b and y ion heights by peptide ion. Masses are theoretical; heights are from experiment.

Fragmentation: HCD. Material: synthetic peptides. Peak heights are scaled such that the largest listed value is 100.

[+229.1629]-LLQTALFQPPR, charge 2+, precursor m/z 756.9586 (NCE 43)
{1170.663, 34} y10
{1144.693, 6} b8
{1057.579, 21} y9
{1016.634, 17} b7
{929.520, 21} y8
{869.566, 47} b6
{828.473, 19} y7
{756.482, 66} b5
{685.445, 36} b4
{644.352, 12} y5
{584.397, 38} b3
{497.283, 12} y4
{456.338, 53} b2
{369.224, 67} y3
{343.254, 100} b1
{272.172, 12} y2
{175.119, 32} y1

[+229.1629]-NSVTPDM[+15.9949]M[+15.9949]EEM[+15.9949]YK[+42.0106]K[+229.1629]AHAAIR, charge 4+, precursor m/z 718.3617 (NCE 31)
{1120.539, 2} y16^2+
{990.476, 4} b7
{940.982, 3} y13^2+
{867.464, 14} y12^2+
{843.441, 20} b6
{802.943, 16} y11^2+
{747.362, 20} y16^3+
{738.421, 15} y10^2+
{676.669, 7} y14^3+
{664.904, 15} y9^2+
{638.373, 8} y6
{631.361, 100} b4
{583.372, 8} y8^2+
{567.336, 7} y5
{535.631, 2} y11^3+
{530.314, 36} b3
{498.319, 9} y7^2+
{492.617, 2} y10^3+
{431.245, 12} b2
{430.277, 8} y4
{359.240, 6} y3
{344.213, 3} b1
{319.690, 2} y6^2+
{288.203, 2} y2
{284.172, 4} y5^2+
{175.119, 12} y1

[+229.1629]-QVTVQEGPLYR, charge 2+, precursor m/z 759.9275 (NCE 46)
{1161.626, 5} y10
{1062.558, 7} y9
{971.536, 13} b7
{961.510, 5} y8
{914.514, 7} b6
{862.442, 3} y7
{785.472, 21} b5
{734.383, 6} y6
{657.413, 34} b4
{605.341, 52} y5
{558.345, 62} b3
{548.319, 13} y4
{457.297, 51} b2
{358.229, 100} b1
{338.182, 13} y2
{175.119, 86} y1

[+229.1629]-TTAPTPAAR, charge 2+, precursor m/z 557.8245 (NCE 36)
{940.530, 35} b8
{869.493, 30} b7
{784.431, 64} y8
{701.403, 100} b5
{683.383, 53} y7
{612.346, 47} y6
{503.303, 73} b3
{432.266, 33} b2
{414.246, 17} y4
{331.218, 25} b1
{175.119, 100} y1

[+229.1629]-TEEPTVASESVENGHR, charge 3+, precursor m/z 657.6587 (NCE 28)
{1085.497, 54} y10
{1014.460, 67} y9
{957.509, 33} b7
{927.428, 51} y8
{886.472, 46} b6
{798.385, 61} y7
{787.404, 100} b5
{711.353, 44} y6
{612.285, 71} y5
{589.303, 44} b3
{543.252, 19} y10^2+
{507.734, 24} y9^2+
{483.242, 34} y4
{369.199, 14} y3
{175.119, 27} y1

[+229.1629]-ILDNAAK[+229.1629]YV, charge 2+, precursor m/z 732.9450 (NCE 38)
{1122.636, 25} y8
{1009.552, 16} y7
{894.525, 31} y6
{827.482, 19} b6
{780.482, 11} y5
{756.445, 22} b5
{709.445, 20} y4
{685.408, 22} b4
{674.405, 18} b8^2+
{638.407, 25} y3
{592.874, 48} b7^2+
{571.365, 80} b3
{456.338, 30} b2
{343.254, 100} b1
{281.150, 2} y2

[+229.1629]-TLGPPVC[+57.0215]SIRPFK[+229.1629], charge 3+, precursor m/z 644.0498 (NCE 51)
{1429.819, 1} y10
{1332.766, 7} y9
{1235.713, 2} y8
{1136.645, 3} y7
{1041.560, 1} b8
{954.528, 3} b7
{794.497, 5} b6
{620.397, 38} y3
{598.376, 7} b4
{523.344, 13} y2
{501.323, 100} b3
{445.295, 4} y5^2+
{444.302, 24} b2
{376.276, 34} y1
{331.218, 45} b1

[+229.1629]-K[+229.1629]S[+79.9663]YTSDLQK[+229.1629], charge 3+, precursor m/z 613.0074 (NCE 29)
{1083.588, 21} y7
{920.525, 24} y6
{819.477, 29} y5
{732.445, 16} y4
{731.373, 11} b8^2+
{667.344, 15} b7^2+
{617.418, 75} y3
{610.802, 100} b6^2+
{587.428, 3} b1
{553.288, 5} b5^2+
{509.772, 11} b4^2+
{504.334, 27} y2
{459.249, 19} b3^2+
{377.717, 62} b2^2+
{376.276, 32} y1
{294.218, 16} b1^2+

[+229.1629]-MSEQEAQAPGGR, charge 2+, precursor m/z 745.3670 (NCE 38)
{1258.594, 1} b10
{1129.523, 46} y11
{1104.519, 38} b8
{1042.491, 15} y10
{1033.482, 57} b7
{913.449, 29} y9
{905.424, 40} b6
{834.386, 59} b5
{785.390, 18} y8
{705.344, 39} b4
{656.347, 66} y7
{585.310, 13} y6
{577.285, 46} b3
{457.252, 37} y5
{448.243, 30} b2
{386.215, 100} y4
{361.211, 77} b1
{289.162, 5} y3
{232.140, 6} y2
{175.119, 43} y1

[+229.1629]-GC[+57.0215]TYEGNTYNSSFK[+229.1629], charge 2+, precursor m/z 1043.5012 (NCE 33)
{1710.727, 4} b13
{1639.780, 7} y12
{1563.658, 8} b12
{1538.732, 13} y11
{1476.626, 13} b11
{1389.594, 25} b10
{1375.669, 22} y10
{1275.551, 19} b9
{1246.627, 64} y9
{1189.605, 13} y8
{1112.488, 29} b8
{1075.562, 23} y7
{1011.440, 41} b7
{974.514, 36} y6
{897.397, 20} b6
{840.376, 76} b5
{811.451, 48} y5
{711.333, 42} b4
{697.408, 44} y4
{610.376, 38} y3
{548.270, 39} b3
{523.344, 47} y2
{447.222, 34} b2
{376.276, 100} y1
{287.192, 26} b1

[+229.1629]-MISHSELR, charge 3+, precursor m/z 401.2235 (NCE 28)
{841.453, 2} y7
{728.369, 6} y6
{641.337, 12} y5
{561.327, 69} b3
{514.276, 5} b7^2+
{504.278, 100} y4
{474.295, 34} b2
{457.734, 7} b6^2+
{421.230, 3} y7^2+
{417.246, 16} y3
{393.212, 9} b5^2+
{364.688, 5} y6^2+
{361.211, 28} b1
{349.696, 15} b4^2+
{321.172, 24} y5^2+
{288.203, 35} y2
{175.119, 12} y1

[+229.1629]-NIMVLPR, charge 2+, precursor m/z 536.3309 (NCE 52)
{728.449, 1} y6
{687.406, 7} b4
{615.365, 4} y5
{588.338, 60} b3
{484.324, 4} y4
{457.297, 100} b2
{385.256, 6} y3
{344.213, 96} b1
{272.172, 33} y2
{175.119, 41} y1

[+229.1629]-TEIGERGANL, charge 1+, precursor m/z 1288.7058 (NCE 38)
{1157.611, 19} b9
{1043.568, 6} b8
{972.531, 6} b7
{915.510, 24} b6
{829.453, 45} y8
{759.409, 28} b5
{716.369, 19} y7
{630.366, 24} b4
{573.345, 49} b3
{530.305, 33} y5
{460.260, 100} b2
{331.218, 25} b1